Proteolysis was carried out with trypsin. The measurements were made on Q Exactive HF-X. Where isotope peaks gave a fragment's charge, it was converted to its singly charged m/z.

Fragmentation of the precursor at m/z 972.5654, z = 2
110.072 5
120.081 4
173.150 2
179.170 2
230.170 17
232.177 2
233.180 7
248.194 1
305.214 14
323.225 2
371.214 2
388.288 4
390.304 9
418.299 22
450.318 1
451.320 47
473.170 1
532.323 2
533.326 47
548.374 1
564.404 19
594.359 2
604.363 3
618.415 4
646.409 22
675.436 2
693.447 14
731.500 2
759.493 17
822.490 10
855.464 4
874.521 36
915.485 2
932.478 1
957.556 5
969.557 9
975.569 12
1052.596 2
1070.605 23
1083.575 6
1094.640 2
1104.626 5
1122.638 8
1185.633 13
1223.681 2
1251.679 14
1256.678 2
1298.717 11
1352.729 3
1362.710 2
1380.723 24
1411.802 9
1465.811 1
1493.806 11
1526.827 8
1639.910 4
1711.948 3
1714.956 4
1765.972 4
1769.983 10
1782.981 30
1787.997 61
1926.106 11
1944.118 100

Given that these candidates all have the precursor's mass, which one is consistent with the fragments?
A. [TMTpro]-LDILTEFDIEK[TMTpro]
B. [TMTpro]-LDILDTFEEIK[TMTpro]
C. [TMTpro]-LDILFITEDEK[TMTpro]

[TMTpro]-LDILDTFEEIK[TMTpro], labeled B. Count the b and y ions that match: 12 for A, 20 for B and 10 for C.

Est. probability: 99%
Marked peaks:
120.08  immonium F
305.21  intact tag
390.30  a1+
418.30  b1+
451.32  y1+
533.33  b2+
564.40  y2+
618.42  a3+
646.41  b3+
675.44  y3-H2O+
693.45  y3+
731.50  a4+
759.49  b4+
822.49  y4+
874.52  b5+
957.56  b6-H2O+
969.56  y5+
975.57  b6+
1052.60  y6-H2O+
1070.61  y6+
1094.64  a7+
1104.63  b7-H2O+
1122.64  b7+
1185.63  y7+
1223.68  a8+
1251.68  b8+
1298.72  y8+
1352.73  a9+
1362.71  b9-H2O+
1380.72  b9+
1411.80  y9+
1465.81  a10+
1493.81  b10+
1526.83  y10+
1944.12  prec+